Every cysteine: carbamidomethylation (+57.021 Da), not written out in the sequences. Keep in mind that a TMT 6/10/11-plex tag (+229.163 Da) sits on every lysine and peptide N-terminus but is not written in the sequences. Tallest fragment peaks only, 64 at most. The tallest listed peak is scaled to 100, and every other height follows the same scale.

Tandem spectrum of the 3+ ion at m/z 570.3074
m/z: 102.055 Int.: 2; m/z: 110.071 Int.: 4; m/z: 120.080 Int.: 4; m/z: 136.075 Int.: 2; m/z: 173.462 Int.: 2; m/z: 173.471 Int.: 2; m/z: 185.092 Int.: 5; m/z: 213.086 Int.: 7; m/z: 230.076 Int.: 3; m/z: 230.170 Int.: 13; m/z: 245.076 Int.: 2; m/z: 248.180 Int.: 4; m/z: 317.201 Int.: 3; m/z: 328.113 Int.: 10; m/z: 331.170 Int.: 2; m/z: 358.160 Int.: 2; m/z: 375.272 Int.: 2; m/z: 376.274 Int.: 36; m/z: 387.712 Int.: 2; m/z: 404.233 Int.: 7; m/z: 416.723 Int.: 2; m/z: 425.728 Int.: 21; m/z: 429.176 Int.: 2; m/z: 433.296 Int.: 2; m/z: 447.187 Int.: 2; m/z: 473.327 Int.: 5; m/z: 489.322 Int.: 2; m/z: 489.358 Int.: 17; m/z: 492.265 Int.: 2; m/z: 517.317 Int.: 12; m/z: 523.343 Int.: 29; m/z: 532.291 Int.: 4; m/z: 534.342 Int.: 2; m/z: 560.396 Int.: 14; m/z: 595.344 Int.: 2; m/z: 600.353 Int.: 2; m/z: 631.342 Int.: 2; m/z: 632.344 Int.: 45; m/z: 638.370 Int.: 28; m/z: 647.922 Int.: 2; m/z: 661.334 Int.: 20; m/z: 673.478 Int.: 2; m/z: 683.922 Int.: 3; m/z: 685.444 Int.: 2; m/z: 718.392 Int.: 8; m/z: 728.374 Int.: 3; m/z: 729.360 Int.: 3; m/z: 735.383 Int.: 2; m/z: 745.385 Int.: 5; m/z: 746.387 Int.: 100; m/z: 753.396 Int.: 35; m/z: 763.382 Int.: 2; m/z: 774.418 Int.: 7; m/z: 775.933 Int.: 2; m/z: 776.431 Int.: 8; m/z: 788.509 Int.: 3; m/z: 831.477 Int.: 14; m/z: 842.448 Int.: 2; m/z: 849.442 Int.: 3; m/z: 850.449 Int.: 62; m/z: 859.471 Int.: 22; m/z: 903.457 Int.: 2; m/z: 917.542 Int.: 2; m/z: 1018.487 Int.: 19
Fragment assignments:
| m/z | ion |
|---|---|
| 746.387 | b5 |
| 850.449 | y5 |
| 632.344 | b4 |
| 376.274 | y1 |
| 753.396 | y4 |
| 523.343 | y2 |
| 638.370 | y3 |
| 859.471 | b6 |
| 425.728 | y5^2 |
| 831.477 | a6 |
| 230.170 | intact tag |
| 517.317 | b3 |
| 328.113 | internal PDD |
| 718.392 | a5 |
| 404.233 | b2 |
| 213.086 | internal PD |
| 185.092 | internal PD-CO |
| 120.080 | imm(F) |
| 729.360 | b5-NH3 |
| 728.374 | b5-H2O |
| 317.201 | b1 |
| 230.076 | internal DN |
| 416.723 | y5-H2O^2 |
| 735.383 | y4-H2O |
| 489.322 | a3 |
| 842.448 | b6-NH3 |
Suggested sequence: SSLDNLPDDFK 99%
Modified residues: only the fixed ones
Intensity explained: 75%
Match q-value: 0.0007
Protein: Uncharacterized protein (CTHT_0010990, G0S0R7)
Order taken from the database: none

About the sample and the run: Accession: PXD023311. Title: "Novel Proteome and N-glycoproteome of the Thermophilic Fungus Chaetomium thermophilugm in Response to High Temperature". This sample is of Thermochaetoides thermophila origin. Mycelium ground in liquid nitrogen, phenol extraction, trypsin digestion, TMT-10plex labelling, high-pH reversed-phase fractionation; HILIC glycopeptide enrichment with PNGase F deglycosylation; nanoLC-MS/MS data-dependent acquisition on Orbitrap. Recorded for this sample: strain: CGMCC 3.17990; material: mycelium; medium: CCM medium; time: 3 days growth; temperature: 30, 50 and 55 °C mixed in one TMT set; fraction: 10. Protease for the digest: trypsin. Instrument = Q Exactive Plus; fragmentation = HCD.